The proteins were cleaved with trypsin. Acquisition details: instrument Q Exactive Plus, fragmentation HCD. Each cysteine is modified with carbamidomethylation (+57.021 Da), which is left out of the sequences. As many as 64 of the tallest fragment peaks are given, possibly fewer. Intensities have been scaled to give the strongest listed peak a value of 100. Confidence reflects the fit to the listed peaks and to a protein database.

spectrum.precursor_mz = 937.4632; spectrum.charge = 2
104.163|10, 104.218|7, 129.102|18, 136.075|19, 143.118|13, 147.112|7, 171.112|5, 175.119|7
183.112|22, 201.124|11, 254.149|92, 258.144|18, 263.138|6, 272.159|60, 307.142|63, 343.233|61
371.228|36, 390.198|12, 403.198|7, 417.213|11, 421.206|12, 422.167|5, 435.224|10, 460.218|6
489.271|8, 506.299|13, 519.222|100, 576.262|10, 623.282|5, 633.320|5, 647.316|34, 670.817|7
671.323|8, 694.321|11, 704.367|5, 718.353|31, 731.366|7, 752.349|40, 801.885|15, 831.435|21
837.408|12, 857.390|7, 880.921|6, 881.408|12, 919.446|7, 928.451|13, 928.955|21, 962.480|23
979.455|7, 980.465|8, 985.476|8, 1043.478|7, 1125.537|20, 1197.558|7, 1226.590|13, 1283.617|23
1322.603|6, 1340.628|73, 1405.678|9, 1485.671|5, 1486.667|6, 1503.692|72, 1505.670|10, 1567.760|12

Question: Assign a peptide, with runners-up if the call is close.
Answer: LSAVYGGTYMLAKPDCK
Estimated probability: 99%

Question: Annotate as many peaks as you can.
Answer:
m/z 147.112: y1 +K
m/z 307.142: y2 +C
m/z 422.167: y3 +D
m/z 519.222: y4 +P
m/z 647.316: y5 +K
m/z 718.353: y6 +A
m/z 831.435: y7 +L
m/z 962.480: y8 +M
m/z 1125.537: y9 +Y
m/z 1226.590: y10 +T
m/z 1283.617: y11 +G
m/z 1340.628: y12 +G
m/z 670.817: y12(2+)
m/z 1503.692: y13 +Y
m/z 752.349: y13(2+)
m/z 801.885: y14(2+) +V
m/z 837.408: y15(2+) +A
m/z 880.921: y16(2+) +S
m/z 201.124: b2 +LS
m/z 272.159: b3 +A
m/z 371.228: b4 +V
m/z 1043.478: b10
m/z 129.102: y1-H2O
m/z 1485.671: y13-H2O
m/z 1486.667: y13-NH3
m/z 183.112: b2-H2O
m/z 254.149: b3-H2O
m/z 731.366: b8-H2O
m/z 343.233: a4
m/z 928.451: parent-H2O(2+)
m/z 928.955: parent-NH3(2+)
m/z 143.118: internal AV-CO
m/z 171.112: internal AV
m/z 258.144: internal SAV
m/z 263.138: internal VY
m/z 421.206: internal SAVY
m/z 136.075: imm Y
m/z 671.323: y12(2+) iso1

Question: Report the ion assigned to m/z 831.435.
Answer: It is y7 at m/z 831.435: the last 7 residues (LAKPDCK), charge 1+.